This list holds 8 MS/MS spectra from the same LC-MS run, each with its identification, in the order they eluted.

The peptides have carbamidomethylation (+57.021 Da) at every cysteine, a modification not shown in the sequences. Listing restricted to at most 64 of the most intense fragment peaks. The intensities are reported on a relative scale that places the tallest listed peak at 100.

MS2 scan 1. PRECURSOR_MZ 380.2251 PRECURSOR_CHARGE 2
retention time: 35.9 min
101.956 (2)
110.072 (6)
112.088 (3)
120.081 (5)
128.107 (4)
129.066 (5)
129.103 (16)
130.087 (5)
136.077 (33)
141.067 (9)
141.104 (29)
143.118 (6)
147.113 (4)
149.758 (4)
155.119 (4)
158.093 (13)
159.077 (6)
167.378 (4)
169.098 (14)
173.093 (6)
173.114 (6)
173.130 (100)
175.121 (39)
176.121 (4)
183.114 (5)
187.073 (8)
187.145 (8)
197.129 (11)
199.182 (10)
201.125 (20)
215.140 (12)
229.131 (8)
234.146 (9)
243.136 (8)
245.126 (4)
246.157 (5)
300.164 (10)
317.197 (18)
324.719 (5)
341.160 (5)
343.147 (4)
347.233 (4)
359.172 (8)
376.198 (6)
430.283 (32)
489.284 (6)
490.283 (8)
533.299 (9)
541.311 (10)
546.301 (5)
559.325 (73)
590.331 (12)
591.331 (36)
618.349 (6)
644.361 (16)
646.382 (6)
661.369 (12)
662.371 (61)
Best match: SLEIAAR
Estimated confidence: very likely, 85%
Molecular formula: C32H58N10O11
Explained intensity: 44%
Order not shown by the fragments: S1-L2
Ion assignments:
112.088 → Imm-R-NH3
158.093 → y1-NH3
173.130 → a2
175.121 → y1
183.114 → b2-H2O
201.125 → b2
215.140 → int(LE-CO)
229.131 → y2-NH3
243.136 → int(LE)
246.157 → y2
317.197 → y3
430.283 → y4
541.311 → y5-H2O
559.325 → y5

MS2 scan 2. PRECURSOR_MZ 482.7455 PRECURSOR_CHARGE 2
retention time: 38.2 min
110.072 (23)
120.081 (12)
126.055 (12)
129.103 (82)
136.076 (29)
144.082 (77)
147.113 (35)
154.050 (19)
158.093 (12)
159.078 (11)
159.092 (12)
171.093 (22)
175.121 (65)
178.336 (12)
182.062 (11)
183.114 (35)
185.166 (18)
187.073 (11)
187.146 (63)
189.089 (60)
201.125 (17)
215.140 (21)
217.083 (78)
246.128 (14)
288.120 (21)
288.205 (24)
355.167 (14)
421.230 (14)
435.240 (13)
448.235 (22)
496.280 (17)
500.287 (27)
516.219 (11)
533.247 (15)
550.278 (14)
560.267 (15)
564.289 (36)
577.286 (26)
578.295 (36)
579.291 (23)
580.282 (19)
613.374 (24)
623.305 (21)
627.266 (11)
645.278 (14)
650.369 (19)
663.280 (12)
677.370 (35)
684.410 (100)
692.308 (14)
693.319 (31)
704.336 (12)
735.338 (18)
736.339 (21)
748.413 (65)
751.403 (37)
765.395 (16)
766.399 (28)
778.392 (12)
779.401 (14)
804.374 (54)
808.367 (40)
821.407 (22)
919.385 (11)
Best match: SEALEM(+15.99)IR
Estimated confidence: near certain, 99%
Molecular formula: C39H69N11O15S
Explained intensity: 32%
Order not shown by the fragments: S1-E2
Ion assignments:
158.093 → y1-NH3
175.121 → y1
189.089 → a2
217.083 → b2
288.120 → b3
288.205 → y2
435.240 → y3
500.287 → y4-CH4SO
564.289 → y4
613.374 → y5-CH4SO
677.370 → y5
684.410 → y6-CH4SO
748.413 → y6

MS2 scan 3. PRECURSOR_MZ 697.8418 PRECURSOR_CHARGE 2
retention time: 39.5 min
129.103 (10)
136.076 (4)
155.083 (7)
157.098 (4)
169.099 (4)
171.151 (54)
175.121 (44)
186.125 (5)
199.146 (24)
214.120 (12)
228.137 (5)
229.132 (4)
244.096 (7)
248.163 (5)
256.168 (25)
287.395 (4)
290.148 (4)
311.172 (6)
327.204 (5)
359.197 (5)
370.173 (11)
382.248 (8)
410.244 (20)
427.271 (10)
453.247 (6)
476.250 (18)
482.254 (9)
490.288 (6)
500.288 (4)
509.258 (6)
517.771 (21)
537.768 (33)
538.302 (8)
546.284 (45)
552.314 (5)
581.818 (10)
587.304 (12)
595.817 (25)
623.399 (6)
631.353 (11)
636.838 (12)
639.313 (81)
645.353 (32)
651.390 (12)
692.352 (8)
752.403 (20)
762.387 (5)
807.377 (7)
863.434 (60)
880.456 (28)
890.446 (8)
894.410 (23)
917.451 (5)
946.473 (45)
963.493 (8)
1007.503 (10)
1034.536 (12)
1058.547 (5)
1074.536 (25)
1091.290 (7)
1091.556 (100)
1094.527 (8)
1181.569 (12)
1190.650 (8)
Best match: VNSSISDSDIETK
Estimated confidence: very likely, 90%
Molecular formula: C56H95N15O26
Explained intensity: 13%
Order not shown by the fragments: V1-N2, S8-D9, I10-E11, T12-K13
Ion assignments:
129.103 → y1-H2O
186.125 → a2
214.120 → b2
248.163 → y2
359.197 → y3-H2O
370.173 → b4-H2O
490.288 → y4
587.304 → y5-H2O
692.352 → y6
807.377 → y7
894.410 → y8
1007.503 → y9
1094.527 → y10
1181.569 → y11

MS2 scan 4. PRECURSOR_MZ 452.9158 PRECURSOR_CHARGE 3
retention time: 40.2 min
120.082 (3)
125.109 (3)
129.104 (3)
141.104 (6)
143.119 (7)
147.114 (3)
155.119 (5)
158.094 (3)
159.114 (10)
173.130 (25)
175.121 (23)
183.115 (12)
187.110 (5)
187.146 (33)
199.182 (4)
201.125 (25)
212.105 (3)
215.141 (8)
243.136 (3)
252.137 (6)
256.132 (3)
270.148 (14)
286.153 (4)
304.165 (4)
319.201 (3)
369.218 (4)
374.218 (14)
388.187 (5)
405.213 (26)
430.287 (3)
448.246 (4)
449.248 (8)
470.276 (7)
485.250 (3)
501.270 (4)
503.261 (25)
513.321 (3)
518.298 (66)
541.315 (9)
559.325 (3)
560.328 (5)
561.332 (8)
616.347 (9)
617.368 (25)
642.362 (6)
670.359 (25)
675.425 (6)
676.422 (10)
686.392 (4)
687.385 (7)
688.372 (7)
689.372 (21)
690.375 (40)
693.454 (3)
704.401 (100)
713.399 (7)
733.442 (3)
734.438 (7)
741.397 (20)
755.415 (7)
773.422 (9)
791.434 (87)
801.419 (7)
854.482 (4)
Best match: ARLEAEALEAQR
Estimated confidence: near certain, 99%
Molecular formula: C56H97N19O20
Explained intensity: 21%
Order not shown by the fragments: A1-E4, A10-Q11
Ion assignments:
158.094 → y1-NH3
175.121 → y1
252.137 → y4²⁺
286.153 → y2-NH3
374.218 → y3
470.276 → b4
485.250 → y4-H2O
503.261 → y4
513.321 → a5
541.315 → b5
616.347 → y5
642.362 → a6
670.359 → b6
687.385 → y6
713.399 → a7
741.397 → b7
854.482 → b8

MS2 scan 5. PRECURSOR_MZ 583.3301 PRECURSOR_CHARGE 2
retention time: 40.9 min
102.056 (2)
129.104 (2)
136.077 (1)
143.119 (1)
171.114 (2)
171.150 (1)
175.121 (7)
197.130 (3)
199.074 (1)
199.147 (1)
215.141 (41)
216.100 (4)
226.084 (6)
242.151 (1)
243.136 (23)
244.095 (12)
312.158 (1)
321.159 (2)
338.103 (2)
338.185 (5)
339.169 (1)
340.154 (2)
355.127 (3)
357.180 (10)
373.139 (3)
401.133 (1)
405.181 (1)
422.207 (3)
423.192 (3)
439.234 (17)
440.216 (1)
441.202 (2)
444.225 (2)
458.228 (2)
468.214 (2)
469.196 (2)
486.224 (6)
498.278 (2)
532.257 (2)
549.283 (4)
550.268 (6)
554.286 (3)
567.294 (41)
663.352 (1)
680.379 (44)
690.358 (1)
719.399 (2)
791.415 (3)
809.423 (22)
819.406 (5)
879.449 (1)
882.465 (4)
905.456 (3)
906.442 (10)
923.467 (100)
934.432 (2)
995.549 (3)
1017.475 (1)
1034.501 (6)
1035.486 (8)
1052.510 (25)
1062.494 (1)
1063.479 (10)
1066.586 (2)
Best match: VALYDESLKK
Estimated confidence: very likely, 90%
Molecular formula: C53H88N12O17
Explained intensity: 4%
Order not shown by the fragments: D5-K10
Ion assignments:
102.056 → Imm-E
129.104 → y1-H2O
136.077 → Imm-Y
143.119 → a2
171.114 → b2
498.278 → y8²⁺
719.399 → y6
882.465 → y7
995.549 → y8
1066.586 → y9

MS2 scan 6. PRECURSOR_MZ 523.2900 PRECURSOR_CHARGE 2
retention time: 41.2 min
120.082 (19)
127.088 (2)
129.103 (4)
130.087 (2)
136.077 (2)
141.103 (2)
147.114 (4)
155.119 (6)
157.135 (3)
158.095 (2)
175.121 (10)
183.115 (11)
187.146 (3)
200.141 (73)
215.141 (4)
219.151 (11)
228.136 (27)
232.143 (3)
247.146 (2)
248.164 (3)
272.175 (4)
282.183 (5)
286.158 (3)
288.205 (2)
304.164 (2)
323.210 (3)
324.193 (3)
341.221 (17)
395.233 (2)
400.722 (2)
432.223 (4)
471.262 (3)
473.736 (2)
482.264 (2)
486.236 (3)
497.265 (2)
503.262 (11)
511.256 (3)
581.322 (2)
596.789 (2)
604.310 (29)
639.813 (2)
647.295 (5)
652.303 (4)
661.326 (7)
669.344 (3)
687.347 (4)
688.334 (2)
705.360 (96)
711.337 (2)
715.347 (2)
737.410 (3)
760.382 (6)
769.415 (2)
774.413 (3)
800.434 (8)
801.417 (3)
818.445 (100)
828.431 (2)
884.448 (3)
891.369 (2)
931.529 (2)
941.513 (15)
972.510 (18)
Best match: NLLTTAQER
Estimated confidence: near certain, 99%
Molecular formula: C43H76N14O16
Explained intensity: 69%
Order not shown by the fragments: none
Ion assignments:
158.095 → y1-NH3
175.121 → y1
187.146 → int(LT-CO)
200.141 → a2
215.141 → int(LT)
228.136 → b2
304.164 → y2
323.210 → b3-H2O
324.193 → b3-NH3
341.221 → b3
400.722 → y7-H2O²⁺
432.223 → y3
486.236 → y4-NH3
503.262 → y4
604.310 → y5
687.347 → y6-H2O
688.334 → y6-NH3
705.360 → y6
800.434 → y7-H2O
801.417 → y7-NH3
818.445 → y7
931.529 → y8

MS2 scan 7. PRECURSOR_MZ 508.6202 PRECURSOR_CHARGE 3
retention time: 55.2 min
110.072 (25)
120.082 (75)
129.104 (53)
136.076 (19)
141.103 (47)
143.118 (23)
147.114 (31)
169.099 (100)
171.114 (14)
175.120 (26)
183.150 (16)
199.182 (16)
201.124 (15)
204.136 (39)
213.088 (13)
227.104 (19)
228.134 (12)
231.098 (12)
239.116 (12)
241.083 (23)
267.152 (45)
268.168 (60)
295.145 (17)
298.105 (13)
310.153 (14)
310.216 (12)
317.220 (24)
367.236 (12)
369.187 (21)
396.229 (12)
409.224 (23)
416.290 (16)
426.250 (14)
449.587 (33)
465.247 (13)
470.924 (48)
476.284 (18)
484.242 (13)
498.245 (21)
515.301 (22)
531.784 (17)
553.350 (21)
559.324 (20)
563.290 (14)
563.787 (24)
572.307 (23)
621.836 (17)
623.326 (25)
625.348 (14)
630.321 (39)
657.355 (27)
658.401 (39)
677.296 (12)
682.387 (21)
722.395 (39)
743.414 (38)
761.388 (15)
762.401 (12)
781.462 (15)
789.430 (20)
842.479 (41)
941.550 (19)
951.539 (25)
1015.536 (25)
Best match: IPAVQSM(+15.99)VEHVLGK
Estimated confidence: near certain, 99%
Molecular formula: C67H114N18O20S
Explained intensity: 29%
Order not shown by the fragments: S6-M7
Ion assignments:
110.072 → Imm-H
129.104 → y1-H2O
147.114 → y1
183.150 → a2
204.136 → y2
317.220 → y3
416.290 → y4
470.924 → y13³⁺
553.350 → y5
563.290 → y10-H2O²⁺
563.787 → y10-NH3²⁺
572.307 → y10²⁺
621.836 → y11²⁺
657.355 → y12²⁺
682.387 → y6
781.462 → y7
951.539 → y9-CH4SO
1015.536 → y9

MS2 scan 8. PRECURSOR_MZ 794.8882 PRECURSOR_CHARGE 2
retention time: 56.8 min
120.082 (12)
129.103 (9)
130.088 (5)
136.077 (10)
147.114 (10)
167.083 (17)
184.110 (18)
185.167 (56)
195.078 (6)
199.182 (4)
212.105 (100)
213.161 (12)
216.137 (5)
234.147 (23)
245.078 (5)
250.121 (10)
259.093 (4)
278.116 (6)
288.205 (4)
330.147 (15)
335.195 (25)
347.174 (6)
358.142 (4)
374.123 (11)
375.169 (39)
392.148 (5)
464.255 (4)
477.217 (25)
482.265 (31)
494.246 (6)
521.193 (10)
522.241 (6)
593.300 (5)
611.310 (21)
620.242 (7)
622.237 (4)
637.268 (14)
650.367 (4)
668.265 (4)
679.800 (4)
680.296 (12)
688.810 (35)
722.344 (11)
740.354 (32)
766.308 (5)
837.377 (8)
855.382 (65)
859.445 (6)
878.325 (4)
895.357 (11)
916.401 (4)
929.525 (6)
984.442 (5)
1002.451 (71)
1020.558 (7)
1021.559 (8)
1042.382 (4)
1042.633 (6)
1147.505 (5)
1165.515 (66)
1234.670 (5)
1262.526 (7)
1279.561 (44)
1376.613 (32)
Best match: VIPNYFDEEFTSK
Estimated confidence: near certain, 99%
Molecular formula: C74H105N15O24
Explained intensity: 84%
Order not shown by the fragments: V1-I2
Ion assignments:
120.082 → Imm-F
129.103 → y1-H2O
130.088 → y1-NH3
136.077 → Imm-Y
147.114 → y1
184.110 → int(PN-CO)
185.167 → a2
212.105 → int(PN)
213.161 → b2
216.137 → y2-H2O
234.147 → y2
245.078 → int(DE)
250.121 → int(NY-CO)
259.093 → int(EE)
278.116 → int(NY)
335.195 → y3
374.123 → int(DEE)
375.169 → int(PNY)
392.148 → int(FDE)
464.255 → y4-H2O
482.265 → y4
521.193 → int(FDEE)
522.241 → int(PNYF)
593.300 → y5-H2O
611.310 → y5
637.268 → int(PNYFD)
679.800 → y11-H2O²⁺
680.296 → y11-NH3²⁺
688.810 → y11²⁺
722.344 → y6-H2O
740.354 → y6
766.308 → int(PNYFDE)
837.377 → y7-H2O
855.382 → y7
984.442 → y8-H2O
1002.451 → y8
1147.505 → y9-H2O
1165.515 → y9
1262.526 → y10-NH3
1279.561 → y10
1376.613 → y11

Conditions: Digest: trypsin. Precursors were fragmented using HCD; instrument: Orbitrap Fusion Lumos.